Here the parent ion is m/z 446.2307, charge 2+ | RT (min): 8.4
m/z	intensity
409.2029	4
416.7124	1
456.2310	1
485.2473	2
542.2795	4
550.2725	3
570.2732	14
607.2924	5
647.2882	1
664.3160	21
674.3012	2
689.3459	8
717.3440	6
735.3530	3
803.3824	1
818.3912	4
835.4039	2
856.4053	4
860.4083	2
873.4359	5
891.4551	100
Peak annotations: 550.2725 y6; 607.2924 y7; 664.3160 y8; 456.2310 b6; 570.2732 b8; 717.3440 b9; 647.2882 y8-NH3; 409.2029 y9-NH3++; 542.2795 a8; 689.3459 a9; 891.4551 precursor
Candidate: GR[Methyl]GGGGGGFR [fairly high, 85%]
Mods: methylation on R2
Explained intensity: 87%
Cleavages seen: 6 of 9
Source protein: Keratin, type II cytoskeletal 2 epidermal (KRT2, P35908)
Species: Homo sapiens
Neutral mass: 890.447 Da
Residues whose order the peaks leave open: G1-R2

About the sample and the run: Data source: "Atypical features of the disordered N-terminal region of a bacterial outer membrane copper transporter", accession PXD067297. The sample was sourced from Caulobacter vibrioides NA1000. Recorded for this sample: strain: NA1000; medium: PYE. Peptides were generated by digestion with trypsin. Data acquired on timsTOF Pro.